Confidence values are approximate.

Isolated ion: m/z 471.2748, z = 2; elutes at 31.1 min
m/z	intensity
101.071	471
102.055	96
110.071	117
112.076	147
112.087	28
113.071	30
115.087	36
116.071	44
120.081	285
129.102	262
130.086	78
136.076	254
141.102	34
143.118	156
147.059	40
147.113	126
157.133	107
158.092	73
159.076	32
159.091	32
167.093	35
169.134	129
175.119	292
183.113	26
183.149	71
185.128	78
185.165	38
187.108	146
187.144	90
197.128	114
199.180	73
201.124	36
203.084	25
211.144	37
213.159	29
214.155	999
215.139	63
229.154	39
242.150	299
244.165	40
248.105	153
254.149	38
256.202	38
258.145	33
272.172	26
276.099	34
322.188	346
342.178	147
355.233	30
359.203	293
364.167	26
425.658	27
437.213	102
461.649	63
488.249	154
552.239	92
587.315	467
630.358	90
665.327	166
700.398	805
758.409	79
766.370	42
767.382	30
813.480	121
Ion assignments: 175.119 = y1, 359.203 = y3, 488.249 = y4, 587.315 = y5, 700.398 = y6, 813.480 = y7, 242.150 = b2, 355.233 = b3, 158.092 = y1-NH3, 342.178 = y3-NH3, 101.071 = a1, 214.155 = a2, 185.165 = int(IV-CO), 213.159 = int(IV), 102.055 = imm. E, 112.087 = imm. R-NH3
ID: [Carbamidomethyl]-ALIVEPSR - strong
Calculated monoisotopic mass: 940.5342 Da
Precursor mass error: +0.9 ppm
Matched intensity: 51%
Protein: ATP-dependent RNA helicase DDX1 (Ddx1, Q91VR5)
Taxon: Mus musculus
Observed mass: 940.535 Da

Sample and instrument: Sample origin: Mus musculus. The protease used was trypsin. The instrument was Q Exactive, and the fragmentation method was HCD.